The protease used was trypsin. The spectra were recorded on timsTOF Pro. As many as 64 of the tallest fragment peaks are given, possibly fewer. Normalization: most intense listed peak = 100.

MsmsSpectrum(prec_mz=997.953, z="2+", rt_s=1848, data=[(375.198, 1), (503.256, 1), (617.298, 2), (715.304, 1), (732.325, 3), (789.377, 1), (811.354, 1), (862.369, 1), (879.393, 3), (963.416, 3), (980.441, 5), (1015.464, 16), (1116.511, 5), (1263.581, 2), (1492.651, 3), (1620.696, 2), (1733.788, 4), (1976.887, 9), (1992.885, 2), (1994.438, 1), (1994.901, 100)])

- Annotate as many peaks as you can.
  m/z 375.198: b3
m/z 503.256: b4
m/z 617.298: b5
m/z 715.304: b6-NH3
m/z 732.325: b6
m/z 789.377: y6
m/z 862.369: b7-NH3
m/z 879.393: b7
m/z 963.416: b8-NH3
m/z 980.441: b8
m/z 1015.464: y8
m/z 1116.511: y9
m/z 1263.581: y10
m/z 1492.651: y12
m/z 1620.696: y13
m/z 1733.788: y14
m/z 1994.901: precursor

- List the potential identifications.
  - FNIQNDFTPEEEDQIR, probability 99%